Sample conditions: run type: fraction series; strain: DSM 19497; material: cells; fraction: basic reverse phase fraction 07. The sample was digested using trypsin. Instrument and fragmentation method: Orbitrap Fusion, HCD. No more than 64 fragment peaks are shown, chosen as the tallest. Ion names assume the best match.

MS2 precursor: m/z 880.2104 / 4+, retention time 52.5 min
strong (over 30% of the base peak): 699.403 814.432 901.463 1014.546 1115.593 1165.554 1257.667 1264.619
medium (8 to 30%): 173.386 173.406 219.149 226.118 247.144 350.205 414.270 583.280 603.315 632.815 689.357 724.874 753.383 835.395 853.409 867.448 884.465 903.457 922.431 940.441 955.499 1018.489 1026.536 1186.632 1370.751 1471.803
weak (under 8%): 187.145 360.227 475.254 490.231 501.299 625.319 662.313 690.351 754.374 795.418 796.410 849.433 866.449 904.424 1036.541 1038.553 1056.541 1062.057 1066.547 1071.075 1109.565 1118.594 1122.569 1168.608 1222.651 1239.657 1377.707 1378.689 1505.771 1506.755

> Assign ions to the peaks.
219.149	a2
226.118	PQ internal
247.144	b2
350.205	y7++
360.227	b3
414.270	y4
475.254	b4
501.299	y5
603.315	b6
690.351	b7
699.403	y7
814.432	y8
835.395	b8-H2O
853.409	b8
884.465	y17-H2O++
901.463	y9
922.431	b9-H2O
940.441	b9
1014.546	y10
1026.536	y20-H2O++
1062.057	y21-H2O++
1071.075	y21++
1115.593	y11
1118.594	y22-H2O++
1165.554	b11
1186.632	y12
1239.657	y13-H2O
1257.667	y13
1264.619	b12
1370.751	y14
1377.707	b13
1471.803	y15
1505.771	b15

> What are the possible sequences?
FVIDGASYSPQVLAGLNWQTIAATLSDPTSPVAK
Reliability: 99%

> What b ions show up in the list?
b2, b3, b4, b6, b7, b8, b9, b11, b12, b13 and b15.

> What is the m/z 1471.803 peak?
At m/z 1471.803 the ion is y15, which denotes the last 15 residues (TIAATLSDPTSPVAK), charge 1+.

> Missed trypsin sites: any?
Count: 0.

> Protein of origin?
DUF929 domain-containing protein (FEAC_12650, A0A0D8FV04), residues 210 to 243.